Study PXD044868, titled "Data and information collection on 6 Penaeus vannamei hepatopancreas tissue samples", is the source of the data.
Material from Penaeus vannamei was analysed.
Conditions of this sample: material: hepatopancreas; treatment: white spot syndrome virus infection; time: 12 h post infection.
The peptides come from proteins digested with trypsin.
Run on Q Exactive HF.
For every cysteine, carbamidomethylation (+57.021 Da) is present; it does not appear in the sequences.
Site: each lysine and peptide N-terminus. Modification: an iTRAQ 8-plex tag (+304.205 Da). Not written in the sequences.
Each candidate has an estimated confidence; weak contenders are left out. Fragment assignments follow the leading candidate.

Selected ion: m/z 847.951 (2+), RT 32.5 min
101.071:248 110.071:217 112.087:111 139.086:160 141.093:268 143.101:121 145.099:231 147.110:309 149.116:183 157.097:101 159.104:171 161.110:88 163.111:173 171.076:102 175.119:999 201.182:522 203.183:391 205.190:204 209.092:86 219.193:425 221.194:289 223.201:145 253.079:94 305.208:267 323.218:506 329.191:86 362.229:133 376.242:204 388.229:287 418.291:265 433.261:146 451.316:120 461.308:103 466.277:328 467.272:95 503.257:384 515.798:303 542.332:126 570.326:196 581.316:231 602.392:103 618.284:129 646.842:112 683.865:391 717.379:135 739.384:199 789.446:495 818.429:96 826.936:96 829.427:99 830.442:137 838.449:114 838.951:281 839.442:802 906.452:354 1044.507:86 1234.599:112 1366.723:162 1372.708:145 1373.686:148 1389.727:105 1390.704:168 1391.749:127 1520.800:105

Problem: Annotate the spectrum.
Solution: 175.119 = y1 +R; 906.452 = y7; 1234.599 = y10 +VND; 461.308 = b1 +R; 789.446 = b4 +VND; 515.798 = b6++ +QL; 581.316 = b7++ +M; 646.842 = b8++ +M; 1391.749 = b9 +V; 1520.800 = b10 +E; 838.951 = prec-H2O++; 839.442 = prec-NH3++; 101.071 = Imm-Q; 112.087 = Imm-R-NH3

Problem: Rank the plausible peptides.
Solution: RVNDQLMMVER
Confidence: 99%
Competing matches: n/a

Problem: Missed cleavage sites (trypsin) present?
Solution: 1, on the C-terminal side of R1.

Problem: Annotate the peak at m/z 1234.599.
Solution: For m/z 1234.599, the assignment is y10: the last 10 residues (VNDQLMMVER), charge 1+.